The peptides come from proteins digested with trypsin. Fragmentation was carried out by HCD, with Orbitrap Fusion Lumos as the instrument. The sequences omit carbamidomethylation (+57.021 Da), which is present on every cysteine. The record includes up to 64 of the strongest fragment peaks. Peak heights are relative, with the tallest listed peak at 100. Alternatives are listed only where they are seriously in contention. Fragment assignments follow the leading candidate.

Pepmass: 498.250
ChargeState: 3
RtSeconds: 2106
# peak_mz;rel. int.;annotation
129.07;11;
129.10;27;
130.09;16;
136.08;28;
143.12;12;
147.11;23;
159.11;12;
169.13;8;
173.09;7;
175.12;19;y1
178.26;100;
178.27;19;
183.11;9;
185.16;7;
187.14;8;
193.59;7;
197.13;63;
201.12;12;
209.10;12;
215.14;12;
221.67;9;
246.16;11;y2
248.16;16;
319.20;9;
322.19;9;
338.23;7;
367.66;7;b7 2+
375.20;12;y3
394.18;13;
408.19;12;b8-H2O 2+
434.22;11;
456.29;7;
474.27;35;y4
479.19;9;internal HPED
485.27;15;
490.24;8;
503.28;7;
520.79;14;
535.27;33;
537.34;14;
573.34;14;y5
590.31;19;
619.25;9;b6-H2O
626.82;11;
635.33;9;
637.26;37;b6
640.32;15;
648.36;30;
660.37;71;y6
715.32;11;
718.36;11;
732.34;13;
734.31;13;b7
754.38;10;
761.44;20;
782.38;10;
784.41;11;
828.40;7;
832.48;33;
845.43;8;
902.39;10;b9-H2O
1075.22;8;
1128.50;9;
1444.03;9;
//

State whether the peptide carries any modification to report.
Modifications to report: none.

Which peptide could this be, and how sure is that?
ASHPEDPVSVVEAR [0.99]

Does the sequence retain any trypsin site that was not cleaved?
It has none.